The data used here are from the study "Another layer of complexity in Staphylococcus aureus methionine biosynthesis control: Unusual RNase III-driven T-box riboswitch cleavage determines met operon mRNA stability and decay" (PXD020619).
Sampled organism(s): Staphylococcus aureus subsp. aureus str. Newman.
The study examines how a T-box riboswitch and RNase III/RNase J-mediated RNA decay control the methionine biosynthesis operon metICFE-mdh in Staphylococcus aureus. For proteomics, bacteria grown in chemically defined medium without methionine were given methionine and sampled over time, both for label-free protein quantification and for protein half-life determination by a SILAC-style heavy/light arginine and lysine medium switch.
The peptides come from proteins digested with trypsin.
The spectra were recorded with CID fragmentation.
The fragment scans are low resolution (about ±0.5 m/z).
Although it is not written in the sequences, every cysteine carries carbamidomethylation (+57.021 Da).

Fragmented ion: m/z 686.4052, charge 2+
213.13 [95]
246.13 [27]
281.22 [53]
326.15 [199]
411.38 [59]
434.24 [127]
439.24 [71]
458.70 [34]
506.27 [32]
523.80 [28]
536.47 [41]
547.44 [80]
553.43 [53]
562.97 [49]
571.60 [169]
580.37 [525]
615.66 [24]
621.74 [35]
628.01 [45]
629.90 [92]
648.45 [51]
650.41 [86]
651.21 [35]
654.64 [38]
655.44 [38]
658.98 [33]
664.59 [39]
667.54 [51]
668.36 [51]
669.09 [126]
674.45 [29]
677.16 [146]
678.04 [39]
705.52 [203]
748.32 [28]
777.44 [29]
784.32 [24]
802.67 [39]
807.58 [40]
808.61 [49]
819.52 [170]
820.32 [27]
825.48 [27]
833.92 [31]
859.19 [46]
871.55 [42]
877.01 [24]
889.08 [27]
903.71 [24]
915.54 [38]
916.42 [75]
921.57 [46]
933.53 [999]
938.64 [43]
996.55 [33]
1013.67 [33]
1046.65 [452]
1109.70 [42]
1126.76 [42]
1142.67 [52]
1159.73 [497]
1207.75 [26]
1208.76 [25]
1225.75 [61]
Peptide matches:
#1 IVLINNGTLGMVK - firm, 99%
Monoisotopic mass: 1370.7956 Da
Bond coverage: 11 of 12
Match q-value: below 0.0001
Protein match: Acetolactate synthase (ilvB, A0A0H3K9N7)
Residues: 493-505
Peak identities:
mz,ion
933.53,y9
580.37,y11²⁺
1159.73,y11
1046.65,y10
705.52,y7
326.15,b3
819.52,y8
571.60,y11-H2O²⁺
434.24,y4
213.13,b2
629.90,y12²⁺
650.41,b6-NH3
547.44,y5
916.42,y9-NH3
1225.75,b12
411.38,a4
553.43,b5
1142.67,y11-NH3
648.45,y6
667.54,b6
808.61,b8-NH3
921.57,b9-NH3
938.64,b9
1109.70,b11-NH3
1126.76,b11
536.47,b5-NH3
807.58,b8-H2O
915.54,y9-H2O
651.21,b6-NH3 13C
523.80,y10²⁺
825.48,b8
246.13,y2
1207.75,b12-H2O